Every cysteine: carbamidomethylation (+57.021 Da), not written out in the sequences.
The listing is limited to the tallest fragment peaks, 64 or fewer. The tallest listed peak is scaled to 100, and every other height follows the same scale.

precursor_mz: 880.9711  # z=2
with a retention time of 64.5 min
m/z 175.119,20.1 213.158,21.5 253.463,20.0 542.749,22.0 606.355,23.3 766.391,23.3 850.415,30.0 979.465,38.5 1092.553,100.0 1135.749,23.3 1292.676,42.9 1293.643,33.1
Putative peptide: VLQQSLLEEDTTTKR
Certainty: very high
Modifications: none
Intensity explained: 75%
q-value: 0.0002
Species: Chlamydomonas reinhardtii
Observed mass: 1759.928 Da
Marked peaks: y1 = 175.119, y5 = 606.355, y7 = 850.415, y8 = 979.465, y9 = 1092.553, y11 = 1292.676, b2 = 213.158, y13-NH3++ = 766.391

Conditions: The sample originates from Chlamydomonas reinhardtii. Sample details: material: soluble secretome of mating gametes; extract: SDS-PAGE gel slice, tryptic digest. Digest: trypsin. Source instrument: Orbitrap Fusion.